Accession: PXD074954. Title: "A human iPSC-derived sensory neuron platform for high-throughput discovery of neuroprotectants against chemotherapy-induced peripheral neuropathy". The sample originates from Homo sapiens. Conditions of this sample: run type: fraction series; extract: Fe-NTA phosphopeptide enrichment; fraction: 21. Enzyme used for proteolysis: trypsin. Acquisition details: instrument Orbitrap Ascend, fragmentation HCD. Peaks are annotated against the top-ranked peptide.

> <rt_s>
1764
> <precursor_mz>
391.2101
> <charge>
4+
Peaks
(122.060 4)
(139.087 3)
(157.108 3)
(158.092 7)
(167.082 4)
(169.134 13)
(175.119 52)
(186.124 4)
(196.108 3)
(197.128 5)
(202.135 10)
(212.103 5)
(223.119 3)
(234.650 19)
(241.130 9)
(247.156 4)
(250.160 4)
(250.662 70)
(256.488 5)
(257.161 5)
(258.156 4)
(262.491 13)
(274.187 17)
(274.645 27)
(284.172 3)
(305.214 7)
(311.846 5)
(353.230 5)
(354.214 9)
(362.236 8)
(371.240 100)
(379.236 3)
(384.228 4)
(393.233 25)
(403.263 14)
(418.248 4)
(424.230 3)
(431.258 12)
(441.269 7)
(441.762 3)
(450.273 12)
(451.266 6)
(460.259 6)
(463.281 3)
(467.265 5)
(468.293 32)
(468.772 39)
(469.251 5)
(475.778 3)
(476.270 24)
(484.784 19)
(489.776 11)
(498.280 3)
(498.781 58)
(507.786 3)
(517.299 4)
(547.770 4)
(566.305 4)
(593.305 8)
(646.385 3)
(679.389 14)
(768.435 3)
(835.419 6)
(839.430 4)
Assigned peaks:
- y1, 175.119
- y2, 274.187
- y3, 371.240
- y3^2, 186.124
- y4, 468.293
- y4^2, 234.650
- y6, 679.389
- y7^2, 418.248
- y8^2, 468.772
- y9^2, 517.299
- b1, 362.236
- b7^2, 547.770
- y1-18, 157.108
- y1-17, 158.092
- y2-17, 257.161
- y3-18, 353.230
- y3-17, 354.214
- y4-17, 451.266
- y8-17^2, 460.259
- b2-98, 431.258
- b5-98^2, 393.233
- b6-98^2, 441.762
- b7-98^2, 498.781
- internal-PV-28, 169.134
- internal-PV, 197.128
- internal-PN, 212.103
- internal-TR, 258.156
- internal-TRPN, 469.251
- internal-PTRPN, 566.305
- intact tag, 305.214
ID: (+304.21)-GS(+79.97)PTRPNPPVR
Estimated probability: 98%
Modified residues: a TMTpro tag on the N-terminus and phosphorylation on S2
Precursor mass error: +0.9 ppm
Bond coverage: 9 of 10
Protein: Dihydropyrimidinase-related protein 3 (DPYSL3, Q14195)
Measured neutral mass: 1560.811 Da